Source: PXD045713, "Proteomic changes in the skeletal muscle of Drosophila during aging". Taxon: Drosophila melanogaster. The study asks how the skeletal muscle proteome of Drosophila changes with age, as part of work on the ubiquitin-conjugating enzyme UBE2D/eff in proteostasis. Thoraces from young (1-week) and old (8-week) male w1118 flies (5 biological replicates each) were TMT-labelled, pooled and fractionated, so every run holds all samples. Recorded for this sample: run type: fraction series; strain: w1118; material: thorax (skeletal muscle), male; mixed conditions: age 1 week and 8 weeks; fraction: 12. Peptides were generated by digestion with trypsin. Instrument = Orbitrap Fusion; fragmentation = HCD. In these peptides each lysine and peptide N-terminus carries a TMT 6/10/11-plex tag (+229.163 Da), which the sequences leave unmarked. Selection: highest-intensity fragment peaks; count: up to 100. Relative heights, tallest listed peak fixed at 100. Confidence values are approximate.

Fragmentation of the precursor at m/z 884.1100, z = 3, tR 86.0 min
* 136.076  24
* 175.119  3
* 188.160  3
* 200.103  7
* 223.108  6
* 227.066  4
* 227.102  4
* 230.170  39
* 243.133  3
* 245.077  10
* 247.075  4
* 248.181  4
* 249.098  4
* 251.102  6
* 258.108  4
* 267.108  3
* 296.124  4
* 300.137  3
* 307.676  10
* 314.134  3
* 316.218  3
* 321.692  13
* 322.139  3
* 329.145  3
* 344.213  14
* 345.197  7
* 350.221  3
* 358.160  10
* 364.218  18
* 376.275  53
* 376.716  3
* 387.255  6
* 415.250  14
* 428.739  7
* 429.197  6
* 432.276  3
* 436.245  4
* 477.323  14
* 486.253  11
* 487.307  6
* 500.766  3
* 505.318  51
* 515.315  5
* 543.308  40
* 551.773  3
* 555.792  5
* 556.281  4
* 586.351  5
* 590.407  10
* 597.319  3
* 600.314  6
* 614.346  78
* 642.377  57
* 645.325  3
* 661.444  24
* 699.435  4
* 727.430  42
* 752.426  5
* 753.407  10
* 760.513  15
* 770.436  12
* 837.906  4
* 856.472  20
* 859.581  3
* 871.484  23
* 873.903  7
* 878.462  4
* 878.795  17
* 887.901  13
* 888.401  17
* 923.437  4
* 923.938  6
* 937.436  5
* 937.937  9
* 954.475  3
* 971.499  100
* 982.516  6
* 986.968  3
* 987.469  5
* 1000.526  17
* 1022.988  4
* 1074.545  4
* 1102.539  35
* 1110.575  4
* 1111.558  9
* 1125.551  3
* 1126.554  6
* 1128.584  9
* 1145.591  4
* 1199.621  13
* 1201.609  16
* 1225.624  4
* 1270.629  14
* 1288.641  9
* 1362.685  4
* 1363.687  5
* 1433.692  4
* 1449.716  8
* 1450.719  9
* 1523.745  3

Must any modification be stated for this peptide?
Modifications to report: none.

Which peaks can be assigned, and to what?
- 136.076: imm(Y)
- 200.103: int AQ
- 223.108: int SY-CO
- 227.066: int ED-H2O
- 230.170: whole tag
- 243.133: int IE
- 245.077: int ED
- 247.075: int DM
- 249.098: int HE-H2O
- 251.102: int SY
- 258.108: int QE
- 267.108: int HE
- 316.218: a_1
- 321.692: y_3^2
- 322.139: int SYA
- 329.145: int AQE
- 344.213: b_1
- 358.160: int IED
- 376.275: y_1
- 376.716: y_4-H2O^2
- 387.255: a_2
- 415.250: b_2
- 429.197: int AIED
- 436.245: y_5^2
- 487.307: y_2-H2O
- 500.766: y_6^2
- 505.318: y_2
- 515.315: a_3
- 543.308: b_3
- 555.792: y_7-H2O^2
- 556.281: y_7-NH3^2
- 586.351: a_4
- 597.319: b_4-NH3
- 600.314: y_8^2
- 614.346: b_4
- 642.377: y_3
- 699.435: a_5
- 727.430: b_5
- 752.426: y_4-H2O
- 753.407: y_4-NH3
- 770.436: y_4
- 856.472: b_6
- 871.484: y_5
- 954.475: b_7-NH3
- 971.499: b_7
- 982.516: y_6-H2O
- 1000.526: y_6
- 1074.545: a_8
- 1102.539: b_8
- 1110.575: y_7-H2O
- 1111.558: y_7-NH3
- 1128.584: y_7
- 1199.621: y_8
- 1201.609: b_9
- 1270.629: b_10-H2O
- 1288.641: b_10
- 1362.685: y_9
- 1363.687: y_9 isotope
- 1433.692: b_11-H2O
- 1449.716: y_10
- 1450.719: y_10 isotope

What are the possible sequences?
NAQAIEDMVSYAQETQHEK
Est. probability: 99%
Alternative assignments: none

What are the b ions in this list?
b1, b2, b3, b4, b5, b6, b7, b8, b9 and b10.

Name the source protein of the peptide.
26S proteasome non-ATPase regulatory subunit 1 (Rpn2, Q9V3P6), residues 540 to 558.

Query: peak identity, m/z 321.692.
That's y_3^2 at m/z 321.692, in other words the last 3 residues (HEK), charge 2+.

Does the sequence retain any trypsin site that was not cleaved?
The peptide contains none.